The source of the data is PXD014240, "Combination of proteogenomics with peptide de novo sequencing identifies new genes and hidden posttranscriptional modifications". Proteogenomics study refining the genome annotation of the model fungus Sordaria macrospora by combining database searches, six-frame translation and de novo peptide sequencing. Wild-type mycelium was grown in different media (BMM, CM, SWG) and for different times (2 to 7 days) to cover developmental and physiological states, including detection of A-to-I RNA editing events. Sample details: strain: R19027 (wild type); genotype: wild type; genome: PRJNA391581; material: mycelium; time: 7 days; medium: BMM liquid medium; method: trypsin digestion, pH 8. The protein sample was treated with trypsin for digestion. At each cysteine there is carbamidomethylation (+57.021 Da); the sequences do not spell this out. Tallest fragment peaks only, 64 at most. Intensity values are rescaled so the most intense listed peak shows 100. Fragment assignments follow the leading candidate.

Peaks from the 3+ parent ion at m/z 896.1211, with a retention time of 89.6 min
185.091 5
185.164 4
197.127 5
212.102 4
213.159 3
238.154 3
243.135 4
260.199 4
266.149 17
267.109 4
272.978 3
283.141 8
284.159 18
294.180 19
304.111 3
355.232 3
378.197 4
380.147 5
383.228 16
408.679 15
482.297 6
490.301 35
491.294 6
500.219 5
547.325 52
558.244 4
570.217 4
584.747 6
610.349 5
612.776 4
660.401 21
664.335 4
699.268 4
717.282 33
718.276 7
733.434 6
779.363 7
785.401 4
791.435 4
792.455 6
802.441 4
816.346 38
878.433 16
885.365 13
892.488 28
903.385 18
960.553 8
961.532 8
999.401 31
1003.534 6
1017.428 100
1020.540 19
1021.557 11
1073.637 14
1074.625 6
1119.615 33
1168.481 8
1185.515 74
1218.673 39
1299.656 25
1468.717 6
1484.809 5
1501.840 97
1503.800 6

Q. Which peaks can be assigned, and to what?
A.
1017.428,b9
1501.840,y14
1185.515,b11
547.325,y5
1218.673,y11
816.346,b7
490.301,y4
1119.615,y10
717.282,b6
999.401,b9-H2O
892.488,y8
660.401,y6
1020.540,y9
294.180,y2
903.385,b8
284.159,internal-PSV
266.149,internal-PAP
383.228,internal-PSVV
408.679,b7^2+
885.365,b8-H2O
1168.481,b11-NH3
283.141,internal-NPA
1003.534,y9-NH3
584.747,b11-NH3^2+
482.297,internal-PSVVV
185.091,internal-PS
197.127,y3^2+
500.219,b9-H2O^2+
1484.809,y14-NH3
791.435,y7
699.268,b6-H2O
570.217,b5
212.102,internal-NP
267.109,b2
304.111,internal-ESS

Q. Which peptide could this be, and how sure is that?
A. HEESSFVSNPAPSVVVQTMLGPVFK
Assignment confidence: 99%

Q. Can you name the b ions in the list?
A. b2, b5, b6, b7, b8, b9 and b11.

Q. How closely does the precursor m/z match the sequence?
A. The calculated m/z equals 896.1230; accordingly, the error equals -2.1 ppm.